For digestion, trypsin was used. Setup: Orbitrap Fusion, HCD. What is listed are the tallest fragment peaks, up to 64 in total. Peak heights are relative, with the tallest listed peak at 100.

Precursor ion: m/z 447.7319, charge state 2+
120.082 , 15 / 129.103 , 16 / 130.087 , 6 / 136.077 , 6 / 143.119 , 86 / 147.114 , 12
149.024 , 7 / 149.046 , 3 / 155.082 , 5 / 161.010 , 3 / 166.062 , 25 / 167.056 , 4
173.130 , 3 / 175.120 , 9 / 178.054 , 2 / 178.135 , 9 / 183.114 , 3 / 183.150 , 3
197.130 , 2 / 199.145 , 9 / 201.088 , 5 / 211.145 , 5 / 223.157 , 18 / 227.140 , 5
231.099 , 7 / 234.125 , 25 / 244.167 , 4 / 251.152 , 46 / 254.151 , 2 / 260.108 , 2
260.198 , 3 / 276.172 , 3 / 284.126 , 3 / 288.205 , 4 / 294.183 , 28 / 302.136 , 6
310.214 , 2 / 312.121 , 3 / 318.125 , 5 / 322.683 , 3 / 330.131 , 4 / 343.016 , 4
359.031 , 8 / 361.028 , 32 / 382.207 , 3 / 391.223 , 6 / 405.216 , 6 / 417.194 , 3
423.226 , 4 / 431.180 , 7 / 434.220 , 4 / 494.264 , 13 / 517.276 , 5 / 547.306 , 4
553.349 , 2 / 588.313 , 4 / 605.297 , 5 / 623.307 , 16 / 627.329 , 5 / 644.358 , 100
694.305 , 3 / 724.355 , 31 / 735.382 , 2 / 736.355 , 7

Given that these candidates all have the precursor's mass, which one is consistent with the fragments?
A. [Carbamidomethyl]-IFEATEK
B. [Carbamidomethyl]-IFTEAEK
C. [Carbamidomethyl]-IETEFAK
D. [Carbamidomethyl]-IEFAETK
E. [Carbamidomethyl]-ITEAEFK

E, [Carbamidomethyl]-ITEAEFK. The number of matched b and y ions is 2 for A, 2 for B, 3 for C, 2 for D and 6 for E.

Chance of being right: 0.90
Peak labels:
ion	m/z
imm F	120.082
y1-H2O	129.103
y1-NH3	130.087
a1	143.119
y1	147.114
a2	244.167
b2-H2O	254.151
y2-H2O	276.172
int TEA-H2O	284.126
y2	294.183
int TEA	302.136
int EAE-H2O	312.121
int EAE	330.131
y3-H2O	405.216
y3	423.226
int TEAE	431.180
y4	494.264
y5-H2O	605.297
y5	623.307
y6	724.355